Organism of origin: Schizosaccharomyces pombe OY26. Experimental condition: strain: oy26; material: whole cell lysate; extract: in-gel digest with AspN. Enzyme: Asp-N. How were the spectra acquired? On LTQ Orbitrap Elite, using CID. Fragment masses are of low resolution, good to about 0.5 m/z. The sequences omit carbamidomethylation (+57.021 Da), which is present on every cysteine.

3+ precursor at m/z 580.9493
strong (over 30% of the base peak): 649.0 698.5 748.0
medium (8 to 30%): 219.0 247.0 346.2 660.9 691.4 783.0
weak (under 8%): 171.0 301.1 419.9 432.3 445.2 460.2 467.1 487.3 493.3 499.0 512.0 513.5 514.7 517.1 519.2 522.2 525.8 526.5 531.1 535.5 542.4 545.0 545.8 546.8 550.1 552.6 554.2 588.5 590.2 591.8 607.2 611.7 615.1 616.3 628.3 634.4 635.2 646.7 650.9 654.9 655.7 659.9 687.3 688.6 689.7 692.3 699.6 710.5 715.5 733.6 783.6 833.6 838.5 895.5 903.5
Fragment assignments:
432.3  y4
634.4  y6 +AM
691.4  y7 +G
838.5  y8 +F
419.9  y8++
895.5  y9 +G
591.8  y11++ +RM
649.0  y12++ +N
698.5  y13++ +V
748.0  y14++ +V
247.0  b2 +DM
346.2  b3 +V
445.2  b4 +V
525.8  b9++
554.2  b10++ +G
783.0  b14++
616.3  y6-H2O
219.0  a2
635.2  y6 iso1
692.3  y7 iso1
Proposed sequence: DMVVNRMGFGAMRVTG (prob. 99%)
Elemental formula: C72H121N23O21S3
Share of listed intensity explained: 73%
Cleavages seen: 10 of 15
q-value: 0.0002
Source protein: Uncharacterized oxidoreductase C215.11c (SPBC215.11c, O94315)
Residues: 22-37